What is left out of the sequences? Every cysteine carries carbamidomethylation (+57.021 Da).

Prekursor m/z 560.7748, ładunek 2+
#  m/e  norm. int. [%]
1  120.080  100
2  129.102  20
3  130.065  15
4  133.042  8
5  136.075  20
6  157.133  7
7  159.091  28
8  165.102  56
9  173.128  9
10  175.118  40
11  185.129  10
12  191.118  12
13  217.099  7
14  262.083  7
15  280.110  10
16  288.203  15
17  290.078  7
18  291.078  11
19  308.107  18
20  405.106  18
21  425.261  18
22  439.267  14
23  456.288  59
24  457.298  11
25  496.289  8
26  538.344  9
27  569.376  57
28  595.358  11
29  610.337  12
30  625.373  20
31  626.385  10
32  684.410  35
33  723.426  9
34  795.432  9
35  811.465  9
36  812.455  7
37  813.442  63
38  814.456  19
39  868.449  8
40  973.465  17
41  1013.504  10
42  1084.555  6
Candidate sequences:
* FCEDLPALR: 99%
Precursor error: -2.9 ppm
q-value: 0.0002
Order not shown by the fragments: P6-A7
Peak identities: 120.080 imm F; 133.042 imm C(cam); 157.133 internal-AL-28; 175.118 y1; 185.129 internal-AL; 262.083 internal-CE-28; 280.110 a2; 288.203 y2; 290.078 internal-CE; 308.107 b2; 405.106 internal-CED; 439.267 y4-17; 456.288 y4; 569.376 y5; 684.410 y6; 795.432 y7-18; 813.442 y7; 973.465 y8
Probable co-eluting peptide: KPGVNVASDWSIHLR (3+), giving 425.261 y3; 496.289 b5; 538.344 y4; 595.358 b6; 625.373 y5; 868.449 b9; 1084.555 y9

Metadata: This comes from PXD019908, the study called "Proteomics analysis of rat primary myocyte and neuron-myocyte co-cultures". The origin of the sample is Rattus norvegicus. Cleaved with trypsin. For these measurements the instrument was Q Exactive.